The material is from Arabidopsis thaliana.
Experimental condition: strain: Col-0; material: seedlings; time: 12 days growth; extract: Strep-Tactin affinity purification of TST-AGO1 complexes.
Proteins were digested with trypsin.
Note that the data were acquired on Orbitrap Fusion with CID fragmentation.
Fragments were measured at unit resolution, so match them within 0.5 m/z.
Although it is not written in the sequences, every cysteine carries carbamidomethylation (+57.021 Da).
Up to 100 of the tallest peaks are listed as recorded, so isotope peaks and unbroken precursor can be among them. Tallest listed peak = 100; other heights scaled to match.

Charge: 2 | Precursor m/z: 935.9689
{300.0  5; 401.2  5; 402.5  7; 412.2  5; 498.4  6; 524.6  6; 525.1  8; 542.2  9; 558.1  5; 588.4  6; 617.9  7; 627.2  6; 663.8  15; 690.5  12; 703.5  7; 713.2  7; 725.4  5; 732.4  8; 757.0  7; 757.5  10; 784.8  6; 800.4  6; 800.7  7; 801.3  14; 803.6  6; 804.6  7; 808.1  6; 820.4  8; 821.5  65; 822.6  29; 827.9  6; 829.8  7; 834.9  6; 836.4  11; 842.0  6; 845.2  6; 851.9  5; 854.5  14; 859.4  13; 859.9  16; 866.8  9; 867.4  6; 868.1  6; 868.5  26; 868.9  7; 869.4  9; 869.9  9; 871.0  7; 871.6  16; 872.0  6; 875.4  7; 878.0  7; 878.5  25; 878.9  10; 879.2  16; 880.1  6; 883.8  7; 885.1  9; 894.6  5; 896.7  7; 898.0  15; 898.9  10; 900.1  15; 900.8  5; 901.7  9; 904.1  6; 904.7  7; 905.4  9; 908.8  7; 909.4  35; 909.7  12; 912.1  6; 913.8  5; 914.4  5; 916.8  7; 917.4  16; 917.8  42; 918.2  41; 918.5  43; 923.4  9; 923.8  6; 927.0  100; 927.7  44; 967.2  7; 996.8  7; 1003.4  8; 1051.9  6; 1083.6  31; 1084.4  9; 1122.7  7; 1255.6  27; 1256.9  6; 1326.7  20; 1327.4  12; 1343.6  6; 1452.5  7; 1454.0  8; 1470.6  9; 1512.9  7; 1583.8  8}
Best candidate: EAGTSVAGDSKHNTDILR
ID confidence: very strong
PTMs: none; Elemental formula: C76H127N25O30; Calculated mass: 1869.9181 Da; Error: +2.8 ppm; Share of listed intensity explained: 26%; Backbone bonds with an ion: 10 of 17; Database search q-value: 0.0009; Observed mass: 1869.923 Da; Order not fixed by the main ion series: G3-T4, S5-V6, G8-D9, H12-D15, L17-R18
Annotated peaks: 401.2: y3, 498.4: y4-H2O, 542.2: y9(2+), 588.4: a7, 663.8: y12(2+), 757.0: y14(2+), 836.4: y16(2+), 868.5: y7, 871.6: y17(2+), 875.4: b10, 927.0: precursor-H2O(2+), 1003.4: b11, 1083.6: y9, 1255.6: y11, 1326.7: y12, 1452.5: b15-H2O, 1470.6: b15, 1512.9: y14, 1583.8: b16